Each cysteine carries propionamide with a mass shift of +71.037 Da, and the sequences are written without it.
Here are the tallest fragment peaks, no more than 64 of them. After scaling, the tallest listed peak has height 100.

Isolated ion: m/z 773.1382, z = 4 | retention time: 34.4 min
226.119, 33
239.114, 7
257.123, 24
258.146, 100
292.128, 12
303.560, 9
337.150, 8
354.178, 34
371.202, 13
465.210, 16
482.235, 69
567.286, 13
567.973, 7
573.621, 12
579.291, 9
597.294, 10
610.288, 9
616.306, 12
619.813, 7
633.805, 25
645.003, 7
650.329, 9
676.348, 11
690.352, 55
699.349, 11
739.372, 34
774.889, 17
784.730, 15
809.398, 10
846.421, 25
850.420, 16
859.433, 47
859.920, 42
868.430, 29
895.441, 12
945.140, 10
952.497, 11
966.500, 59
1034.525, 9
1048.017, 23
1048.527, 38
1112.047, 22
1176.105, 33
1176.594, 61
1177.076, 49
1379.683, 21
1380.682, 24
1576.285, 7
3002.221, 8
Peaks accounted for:
mz,ion
226.119,internal PQ
257.123,internal QQ
258.146,y3
292.128,internal YQ
354.178,internal QQP
482.235,internal QQQP
579.291,b15+++
616.306,internal PVYQQ
633.805,b10++
650.329,internal PQQQPA
690.352,b11++
739.372,y7
809.398,b14-NH3++
850.420,y8-NH3
859.433,b22+++
859.920,b15-NH3++
868.430,b15++
895.441,b7
966.500,b17++
1048.017,b18++
1048.527,b18++ M+1
1112.047,b19++
1176.105,b20++
1379.683,b11
1380.682,b11 M+1
Best hit: RPQEQQQPHHIPASTPVYQQPQQQPAA - 90%
Elemental formula: C134H205N43O42
Monoisotopic mass: 3088.5227 Da
Intensity explained: 69%
Bonds covered: 10 of 26
Organism: Bos taurus
Measured neutral mass: 3088.524 Da
Cleavage: one end was not made by the enzyme

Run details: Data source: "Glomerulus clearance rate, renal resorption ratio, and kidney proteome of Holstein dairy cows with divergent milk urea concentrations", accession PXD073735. The biological material was derived from Bos taurus. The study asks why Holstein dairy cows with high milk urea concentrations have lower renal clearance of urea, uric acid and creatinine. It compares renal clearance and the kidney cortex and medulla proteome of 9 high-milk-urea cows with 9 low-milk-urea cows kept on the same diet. Recorded for this sample: strain: German Holstein; material: kidney cortex and medulla; medium: total mixed ration, 15% crude protein. Digestion: trypsin. Mass spectrometer: Q Exactive HF.